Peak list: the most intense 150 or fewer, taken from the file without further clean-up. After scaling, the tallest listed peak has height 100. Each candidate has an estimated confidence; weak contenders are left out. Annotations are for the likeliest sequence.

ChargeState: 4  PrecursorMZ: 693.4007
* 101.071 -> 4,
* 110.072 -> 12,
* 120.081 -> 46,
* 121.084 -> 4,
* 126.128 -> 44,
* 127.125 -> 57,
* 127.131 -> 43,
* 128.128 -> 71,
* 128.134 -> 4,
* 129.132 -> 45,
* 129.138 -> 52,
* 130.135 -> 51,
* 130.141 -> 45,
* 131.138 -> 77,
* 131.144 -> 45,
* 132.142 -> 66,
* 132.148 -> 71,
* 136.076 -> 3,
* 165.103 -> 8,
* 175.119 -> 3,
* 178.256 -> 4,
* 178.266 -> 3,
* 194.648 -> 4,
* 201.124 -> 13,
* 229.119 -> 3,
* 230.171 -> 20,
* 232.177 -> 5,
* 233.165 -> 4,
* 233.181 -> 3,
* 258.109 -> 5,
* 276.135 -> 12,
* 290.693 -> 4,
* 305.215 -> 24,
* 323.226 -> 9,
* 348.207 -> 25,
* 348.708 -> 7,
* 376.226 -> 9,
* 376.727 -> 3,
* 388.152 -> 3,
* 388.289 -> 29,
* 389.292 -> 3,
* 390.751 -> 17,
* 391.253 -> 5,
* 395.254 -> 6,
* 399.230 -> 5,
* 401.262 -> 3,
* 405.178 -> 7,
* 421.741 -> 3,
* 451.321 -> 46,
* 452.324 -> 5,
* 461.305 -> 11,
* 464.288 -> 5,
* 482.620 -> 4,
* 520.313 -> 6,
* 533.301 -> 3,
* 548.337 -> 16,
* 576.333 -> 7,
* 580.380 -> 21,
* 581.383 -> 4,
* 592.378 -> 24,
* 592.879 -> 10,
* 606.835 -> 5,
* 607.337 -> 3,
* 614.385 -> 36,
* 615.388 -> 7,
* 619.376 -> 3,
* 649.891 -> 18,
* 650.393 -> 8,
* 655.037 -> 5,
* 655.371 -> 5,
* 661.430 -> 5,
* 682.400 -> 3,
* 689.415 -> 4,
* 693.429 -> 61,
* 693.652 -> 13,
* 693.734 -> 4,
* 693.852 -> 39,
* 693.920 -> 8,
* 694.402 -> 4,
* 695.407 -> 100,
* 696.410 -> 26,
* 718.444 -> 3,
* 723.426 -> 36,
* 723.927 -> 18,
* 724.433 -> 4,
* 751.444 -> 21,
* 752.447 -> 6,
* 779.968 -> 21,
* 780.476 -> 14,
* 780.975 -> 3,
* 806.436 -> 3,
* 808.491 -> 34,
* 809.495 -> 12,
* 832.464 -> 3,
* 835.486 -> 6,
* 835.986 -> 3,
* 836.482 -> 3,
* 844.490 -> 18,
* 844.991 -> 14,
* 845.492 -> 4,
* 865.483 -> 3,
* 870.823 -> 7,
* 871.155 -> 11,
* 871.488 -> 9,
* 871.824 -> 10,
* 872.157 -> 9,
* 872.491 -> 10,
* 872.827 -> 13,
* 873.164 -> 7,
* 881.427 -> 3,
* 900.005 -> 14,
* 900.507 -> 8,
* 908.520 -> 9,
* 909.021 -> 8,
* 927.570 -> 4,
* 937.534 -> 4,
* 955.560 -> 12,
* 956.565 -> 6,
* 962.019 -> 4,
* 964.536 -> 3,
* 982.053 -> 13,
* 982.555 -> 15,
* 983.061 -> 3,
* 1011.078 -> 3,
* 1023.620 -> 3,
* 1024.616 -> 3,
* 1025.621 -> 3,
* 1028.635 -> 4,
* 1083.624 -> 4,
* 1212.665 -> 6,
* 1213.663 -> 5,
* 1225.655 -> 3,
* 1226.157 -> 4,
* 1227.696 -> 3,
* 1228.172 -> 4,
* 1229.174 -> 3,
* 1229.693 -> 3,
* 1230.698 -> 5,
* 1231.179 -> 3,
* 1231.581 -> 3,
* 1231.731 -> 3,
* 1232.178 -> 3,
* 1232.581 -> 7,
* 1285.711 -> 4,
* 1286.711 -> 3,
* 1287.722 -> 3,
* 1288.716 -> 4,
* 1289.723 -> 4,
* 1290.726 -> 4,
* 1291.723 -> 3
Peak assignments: 451.32: y1+ +K[TMTpro]; 614.39: y2+ +Y; 751.44: y3+ +H; 376.23: y3++; 592.38: y4++ +K[TMTpro]; 395.25: y4+++; 649.89: y5++ +D; 723.43: y6++ +F; 482.62: y6+++; 779.97: y7++ +I; 520.31: y7+++; 844.49: y8++ +E; 908.52: y9++ +Q; 982.05: y10++ +F; 655.04: y10+++; 580.38: b2+ +FK[TMTpro]; 290.69: b2++; 695.41: b3+ +D; 348.21: b3++; 808.49: b4+ +I; 955.56: b5+ +F; 1083.62: b6+ +Q; 1212.67: b7+ +E; 606.84: b7++; 835.49: y8-H2O++; 900.01: y9-NH3++; 927.57: a5+; 201.12: int. DI-CO; 229.12: int. DI; 258.11: int. QE; 276.14: int. FQ; 405.18: int. FQE; 548.34: int. K[TMTpro]D; 832.46: int. FDK[TMTpro]H; 101.07: immonium Q; 110.07: immonium H; 120.08: immonium F; 136.08: immonium Y; 305.22: tag ion; 126.13: reporter; 127.13: reporter; 127.13: reporter; 128.13: reporter; 128.13: reporter; 129.13: reporter; 129.14: reporter; 130.14: reporter; 130.14: reporter; 131.14: reporter; 131.14: reporter; 132.14: reporter; 132.15: reporter; 121.08: immonium F isotope; 348.71: b3++ isotope; 376.73: y3++ isotope; 452.32: y1+ isotope; 581.38: b2+ isotope; 592.88: y4++ isotope; 607.34: b7++ isotope; 615.39: y2+ isotope; 650.39: y5++ isotope; 655.37: y10+++ isotope; 696.41: b3+ isotope; 723.93: y6++ isotope; 724.43: y6++ 2nd isotope; 752.45: y3+ isotope; 780.48: y7++ isotope; 780.98: y7++ 2nd isotope; 809.50: b4+ isotope; 835.99: y8-H2O++ isotope; 836.48: y8-H2O++ 2nd isotope; 844.99: y8++ isotope; 845.49: y8++ 2nd isotope; 900.51: y9-NH3++ isotope; 909.02: y9++ isotope; 956.57: b5+ isotope; 982.56: y10++ isotope; 983.06: y10++ 2nd isotope; 1213.66: b7+ isotope
Top candidate: FK[TMTpro]DIFQEIFDK[TMTpro]HYK[TMTpro] (prob. 0.99)
PTMs: a TMTpro tag on K2, a TMTpro tag on K11 and a TMTpro tag on K14
Molecular formula: C114[13C]21H203N23[15N]6O32
Precursor mass error: +2.2 ppm
Share of listed intensity explained: 76%
Backbone bonds with an ion: 12 of 13
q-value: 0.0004
Taxon: Mus musculus

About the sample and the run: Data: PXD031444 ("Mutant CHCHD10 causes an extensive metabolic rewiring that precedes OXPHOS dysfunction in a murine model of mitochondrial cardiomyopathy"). Sample: Mus musculus. The protease used was trypsin. Data were collected with HCD fragmentation on Orbitrap Fusion Lumos.